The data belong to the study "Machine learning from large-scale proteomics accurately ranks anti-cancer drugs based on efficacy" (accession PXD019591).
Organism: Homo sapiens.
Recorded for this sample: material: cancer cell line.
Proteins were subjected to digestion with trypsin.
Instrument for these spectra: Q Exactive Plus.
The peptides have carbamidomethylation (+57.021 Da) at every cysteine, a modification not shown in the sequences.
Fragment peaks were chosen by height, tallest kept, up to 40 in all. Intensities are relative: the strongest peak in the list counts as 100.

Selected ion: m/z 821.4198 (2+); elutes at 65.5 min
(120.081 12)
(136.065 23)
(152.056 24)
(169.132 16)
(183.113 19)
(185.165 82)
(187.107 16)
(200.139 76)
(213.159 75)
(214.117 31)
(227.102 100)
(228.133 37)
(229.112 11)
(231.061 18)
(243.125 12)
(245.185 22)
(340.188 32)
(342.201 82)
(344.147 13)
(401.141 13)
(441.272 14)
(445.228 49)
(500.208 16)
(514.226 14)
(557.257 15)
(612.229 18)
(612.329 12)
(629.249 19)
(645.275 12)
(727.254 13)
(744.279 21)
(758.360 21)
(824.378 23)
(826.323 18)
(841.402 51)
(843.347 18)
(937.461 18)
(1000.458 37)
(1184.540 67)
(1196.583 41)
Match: VIEVGNNDIDDVNII
Conf.: very high, 99%
Also possible: none found
PTMs: none; Mass error: -0.4 ppm; Share of listed intensity explained: 39%; Precursor neutral mass: 1640.825 Da; Cleavage: one end was not made by the enzyme; Order not shown by the fragments: V1-I2, G5-N6, N7-D8, I9-D11, V12-N13
Explained peaks: 185.17 [a2], 213.16 [b2], 245.19 [y2], 342.20 [b3], 344.15 [int DID], 401.14 [int GNND], 441.27 [b4], 612.33 [b6], 824.38 [b8-NH3], 841.40 [b8], 937.46 [b9-NH3], 1184.54 [b11]